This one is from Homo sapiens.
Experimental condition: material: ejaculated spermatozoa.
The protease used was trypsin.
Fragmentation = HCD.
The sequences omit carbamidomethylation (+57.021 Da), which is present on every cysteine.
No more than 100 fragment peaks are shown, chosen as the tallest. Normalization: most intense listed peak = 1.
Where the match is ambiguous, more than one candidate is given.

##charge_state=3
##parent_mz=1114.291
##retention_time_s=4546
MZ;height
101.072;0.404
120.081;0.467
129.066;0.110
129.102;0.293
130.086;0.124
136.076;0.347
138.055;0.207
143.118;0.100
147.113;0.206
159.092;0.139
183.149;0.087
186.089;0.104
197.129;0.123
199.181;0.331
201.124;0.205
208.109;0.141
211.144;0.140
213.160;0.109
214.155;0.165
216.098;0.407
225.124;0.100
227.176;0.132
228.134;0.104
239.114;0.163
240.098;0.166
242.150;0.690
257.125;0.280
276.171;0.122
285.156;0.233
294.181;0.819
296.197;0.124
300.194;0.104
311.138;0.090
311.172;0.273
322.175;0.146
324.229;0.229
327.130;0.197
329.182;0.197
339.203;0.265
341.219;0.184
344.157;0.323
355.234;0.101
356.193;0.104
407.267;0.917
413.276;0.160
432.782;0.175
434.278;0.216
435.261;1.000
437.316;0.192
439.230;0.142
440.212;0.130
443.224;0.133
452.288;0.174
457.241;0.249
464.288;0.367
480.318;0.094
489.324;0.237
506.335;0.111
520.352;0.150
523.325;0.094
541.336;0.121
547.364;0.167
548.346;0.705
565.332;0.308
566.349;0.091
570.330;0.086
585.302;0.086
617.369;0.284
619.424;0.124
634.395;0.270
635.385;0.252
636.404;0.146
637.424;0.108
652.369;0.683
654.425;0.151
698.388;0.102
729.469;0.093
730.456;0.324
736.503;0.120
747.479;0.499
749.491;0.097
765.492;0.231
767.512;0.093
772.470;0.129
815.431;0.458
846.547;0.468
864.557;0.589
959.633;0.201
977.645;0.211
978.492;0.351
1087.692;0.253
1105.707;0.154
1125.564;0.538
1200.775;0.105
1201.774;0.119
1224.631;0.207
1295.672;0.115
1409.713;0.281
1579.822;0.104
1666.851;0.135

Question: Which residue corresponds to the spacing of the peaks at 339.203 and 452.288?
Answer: gap=113.085; residue=leucine or isoleucine (L/I); residue mass=113.084

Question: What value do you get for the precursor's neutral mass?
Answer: The value is 3339.851 Da, the product of (m/z − 1.00728) and 3.

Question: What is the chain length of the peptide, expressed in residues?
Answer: Residue count: 30.

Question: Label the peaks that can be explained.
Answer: 101.07 is a1+ | 120.08 is F immonium | 129.10 is y1-H2O+ | 130.09 is y1-NH3+ | 136.08 is Y immonium | 147.11 is y1+ | 183.15 is int PI-CO | 186.09 is int NA | 199.18 is int II-CO | 201.12 is int IS | 208.11 is b2-H2O+ | 211.14 is int PI | 213.16 is int IV | 214.16 is int LQ-CO | 216.10 is int SQ | 227.18 is int II | 228.13 is int IN | 242.15 is int LQ | 257.13 is int QQ | 276.17 is y2-H2O+ | 285.16 is int GIN | 294.18 is y2+ | 300.19 is int SIV | 311.14 is int FY | 311.17 is int QLS-H2O | 322.18 is b3-NH3+ | 324.23 is int PII | 329.18 is int QLS | 339.20 is b3+ | 341.22 is int VLQ | 344.16 is int SQQ | 355.23 is int LQL | 356.19 is int GINA | 407.27 is y3+ | 413.28 is int ISIV | 434.28 is b4-H2O+ | 435.26 is b4-NH3+ | 437.32 is int PIII | 452.29 is b4+ | 457.24 is int QLSQ | 464.29 is y4+ | 547.36 is b5-H2O+ | 548.35 is b5-NH3+ | 565.33 is y5+ | 634.40 is b6-H2O+ | 652.37 is y6+ | 747.48 is b7-H2O+ | 765.49 is b7+ | 815.43 is y7+ | 846.55 is b8-H2O+ | 864.56 is b8+ | 959.63 is b9-H2O+ | 977.65 is b9+ | 978.49 is y8+ | 1087.69 is b10-H2O+ | 1105.71 is b10+ | 1125.56 is y9+ | 1200.78 is b11-H2O+ | 1201.77 is b11-H2O+ M+1 | 1224.63 is y10+ | 1295.67 is y11+ | 1409.71 is y12+ | 1579.82 is y14+ | 1666.85 is y15+

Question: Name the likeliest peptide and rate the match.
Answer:
#1 QPIIISIVLQLSQQLSGINAVFYYSTGIFK: 0.99